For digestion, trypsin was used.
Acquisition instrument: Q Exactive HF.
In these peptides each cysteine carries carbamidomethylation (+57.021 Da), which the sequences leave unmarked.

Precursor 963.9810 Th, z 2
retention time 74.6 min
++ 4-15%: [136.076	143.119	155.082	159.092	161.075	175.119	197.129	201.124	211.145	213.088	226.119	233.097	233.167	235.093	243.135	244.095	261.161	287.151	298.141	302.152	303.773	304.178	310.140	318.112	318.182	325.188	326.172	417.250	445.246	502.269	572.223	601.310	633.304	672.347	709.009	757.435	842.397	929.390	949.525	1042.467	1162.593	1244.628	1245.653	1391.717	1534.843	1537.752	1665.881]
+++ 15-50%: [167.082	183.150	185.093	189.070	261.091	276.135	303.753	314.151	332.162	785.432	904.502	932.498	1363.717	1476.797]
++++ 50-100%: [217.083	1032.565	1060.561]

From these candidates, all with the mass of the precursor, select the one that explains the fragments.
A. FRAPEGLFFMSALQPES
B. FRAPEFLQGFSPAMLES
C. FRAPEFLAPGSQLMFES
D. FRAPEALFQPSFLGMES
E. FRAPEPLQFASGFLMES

Answer: D, FRAPEALFQPSFLGMES. Matching b and y ions: 3 for A, 3 for B, 4 for C, 8 for D and 4 for E.

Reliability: very strong, 99%
Explained peaks: [(235.093, "y(2)+"), (304.178, "b(2)+"), (601.310, "b(5)+"), (672.347, "b(6)+"), (785.432, "b(7)+"), (932.498, "b(8)+"), (1060.561, "b(9)+"), (1391.717, "b(12)+"), (217.083, "y(2)-H2O+"), (287.151, "b(2)-NH3+"), (757.435, "a(7)+"), (904.502, "a(8)+"), (1032.565, "a(9)+"), (1363.717, "a(12)+"), (298.141, "APE internal"), (302.152, "LGM internal"), (314.151, "PSF-H2O internal"), (318.112, "GME internal"), (318.182, "FLG internal"), (332.162, "PSF internal"), (445.246, "PSFL internal"), (502.269, "PSFLG internal"), (633.304, "PSFLGM internal")]